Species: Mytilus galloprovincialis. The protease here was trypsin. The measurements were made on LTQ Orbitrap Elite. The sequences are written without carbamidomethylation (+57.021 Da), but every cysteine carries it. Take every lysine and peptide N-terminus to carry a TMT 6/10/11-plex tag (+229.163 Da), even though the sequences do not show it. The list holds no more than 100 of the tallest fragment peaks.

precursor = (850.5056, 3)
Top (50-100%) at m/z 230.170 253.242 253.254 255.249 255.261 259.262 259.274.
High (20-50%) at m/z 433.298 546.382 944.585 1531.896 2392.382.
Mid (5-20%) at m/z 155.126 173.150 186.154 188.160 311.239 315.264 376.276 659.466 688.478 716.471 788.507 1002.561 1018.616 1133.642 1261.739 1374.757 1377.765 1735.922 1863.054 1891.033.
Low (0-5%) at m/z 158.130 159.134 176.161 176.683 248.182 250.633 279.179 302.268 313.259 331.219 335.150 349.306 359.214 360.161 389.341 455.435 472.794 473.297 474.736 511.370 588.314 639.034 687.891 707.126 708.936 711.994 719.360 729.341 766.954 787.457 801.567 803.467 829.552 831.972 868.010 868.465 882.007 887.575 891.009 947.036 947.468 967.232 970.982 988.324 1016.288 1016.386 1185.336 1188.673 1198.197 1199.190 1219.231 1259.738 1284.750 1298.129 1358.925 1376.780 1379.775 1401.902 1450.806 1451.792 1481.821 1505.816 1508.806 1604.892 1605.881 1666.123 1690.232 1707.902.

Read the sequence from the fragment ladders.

Precursor (3+) at m/z 850.5056: neutral mass 2548.495 Da.

Stepping through the y ions from the C-terminus, beginning from water plus a proton (19.018):
y1 376.276: +357.258 = K(+229.16)
y2 433.298: +57.022 = G
y3 546.382: +113.084 = L/I
y4 659.466: +113.084 = L/I
y5 788.507: +129.041 = E
y6 887.575: +99.068 = V
y7 1018.616: +131.041 = M
y8 1133.642: +115.026 = D
Intact peptide (MH+) less the final y ion: 1415.86 = unidentified residues

b fragments, read from the N-terminus, starting with one proton (1.007):
b1 359.214: +358.207 = E with the terminal +229.16
b2 716.471: +357.257 = K(+229.16)
b3 829.552: +113.081 = L/I
b4 944.585: +115.033 = D
b ion 1531.896: +587.311 = unidentified residues
b ion 1891.033: +359.137 = unidentified residues

Given the precursor mass, the b ion at 944.585 and the y ion at 1133.642 break bonds that are 472.28 apart: a mass that would fit D + K(+229.16)

What the steps support is EKLD<gap 472.28>DMVELLGK; they leave the rest open. Each L may be isoleucine.

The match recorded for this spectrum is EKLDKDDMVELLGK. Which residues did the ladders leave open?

Gap 472.28 -> K[+229.1629]D (472.285)
Peptide mass: 2548.496 Da (calculated).

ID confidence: high, 99%
Fragment annotation: 230.170: whole tag | 331.219: a1 | 359.214: b1 | 376.276: y1 | 433.298: y2 | 472.794: b4^2+ | 546.382: y3 | 659.466: y4 | 688.478: a2 | 708.936: b6^2+ | 716.471: b2 | 788.507: y5 | 801.567: a3 | 803.467: y10^2+ | 829.552: b3 | 831.972: b8^2+ | 887.575: y6 | 944.585: b4 | 1002.561: b11^2+ | 1018.616: y7 | 1133.642: y8 | 1531.896: b7 | 1863.054: a10 | 1891.033: b10